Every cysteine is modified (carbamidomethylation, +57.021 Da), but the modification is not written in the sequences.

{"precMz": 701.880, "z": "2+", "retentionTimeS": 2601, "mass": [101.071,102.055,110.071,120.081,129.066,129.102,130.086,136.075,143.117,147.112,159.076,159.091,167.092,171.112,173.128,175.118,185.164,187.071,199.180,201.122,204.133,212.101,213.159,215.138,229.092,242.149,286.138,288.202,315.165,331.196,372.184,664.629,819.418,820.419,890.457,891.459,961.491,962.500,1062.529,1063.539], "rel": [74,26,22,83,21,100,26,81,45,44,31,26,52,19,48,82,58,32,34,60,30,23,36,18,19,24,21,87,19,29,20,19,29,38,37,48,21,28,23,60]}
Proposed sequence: VLQTAASSIEDLR - 99%
Modified residues: none
Chemical formula: C59H103N17O22
Matched intensity: 31%
Cleavages seen: 7 of 12
Source protein: Uncharacterized protein (PTTT1_LOCUS23525, A0A8J9X434)
Location: 58-70
Taxon: Phaeodactylum tricornutum
Annotation:
101.071  Imm-Q
102.055  Imm-E
175.118  y1
185.164  a2
213.159  b2
288.202  y2
372.184  QTAA internal
819.418  y7
890.457  y8
961.491  y9
1062.529  y10

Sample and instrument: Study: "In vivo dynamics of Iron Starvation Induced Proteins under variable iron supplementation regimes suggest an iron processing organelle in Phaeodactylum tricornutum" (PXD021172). Sample from Phaeodactylum tricornutum. The study follows the in vivo localisation of fluorescently tagged iron starvation induced proteins in the diatom Phaeodactylum tricornutum under different iron sources and iron status. A global proteomic analysis compared iron-deficient cells with iron-deficient cells exposed to the siderophore-analogue gallium-desferrichrome (Ga(III)-DFCH) to identify cellular responses to siderophores. Experimental condition: material: cells. Digest: trypsin. Spectra from Q Exactive Plus.